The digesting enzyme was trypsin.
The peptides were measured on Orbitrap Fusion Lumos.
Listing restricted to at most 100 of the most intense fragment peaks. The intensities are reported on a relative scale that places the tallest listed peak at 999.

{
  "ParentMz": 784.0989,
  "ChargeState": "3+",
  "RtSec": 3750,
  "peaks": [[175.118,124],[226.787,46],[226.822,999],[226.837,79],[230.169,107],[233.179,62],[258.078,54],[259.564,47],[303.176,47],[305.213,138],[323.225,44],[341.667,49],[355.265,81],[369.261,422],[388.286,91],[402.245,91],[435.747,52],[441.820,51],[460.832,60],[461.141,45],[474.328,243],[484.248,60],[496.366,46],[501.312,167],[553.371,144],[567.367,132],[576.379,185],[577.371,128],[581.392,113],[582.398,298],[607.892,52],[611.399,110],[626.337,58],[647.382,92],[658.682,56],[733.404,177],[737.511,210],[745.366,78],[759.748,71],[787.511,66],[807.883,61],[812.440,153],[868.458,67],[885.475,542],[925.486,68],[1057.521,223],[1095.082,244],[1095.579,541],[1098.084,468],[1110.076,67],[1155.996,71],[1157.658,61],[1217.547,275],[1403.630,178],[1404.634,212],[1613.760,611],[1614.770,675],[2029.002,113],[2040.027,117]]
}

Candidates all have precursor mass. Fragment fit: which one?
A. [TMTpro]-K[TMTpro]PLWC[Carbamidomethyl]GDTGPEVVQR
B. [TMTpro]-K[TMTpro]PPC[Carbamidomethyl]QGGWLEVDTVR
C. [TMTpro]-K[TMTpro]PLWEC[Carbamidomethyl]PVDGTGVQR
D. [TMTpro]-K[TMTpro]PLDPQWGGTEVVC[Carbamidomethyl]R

Option A.

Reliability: 0.99
Assigned peaks:
* 175.12 = y1
* 303.18 = y2
* 305.21 = intact tag
* 369.26 = b1(2+)
* 402.25 = y3
* 474.33 = b3(2+)
* 501.31 = y4
* 567.37 = b4(2+)
* 647.38 = b5(2+)
* 733.40 = b7(2+)
* 737.51 = b1
* 812.44 = b9(2+)
* 885.48 = y8
* 925.49 = b11(2+)
* 1057.52 = y10
* 1217.55 = y11
* 1403.63 = y12
* 1404.63 = y12 isotope
* 1613.76 = y14
* 1614.77 = y14 isotope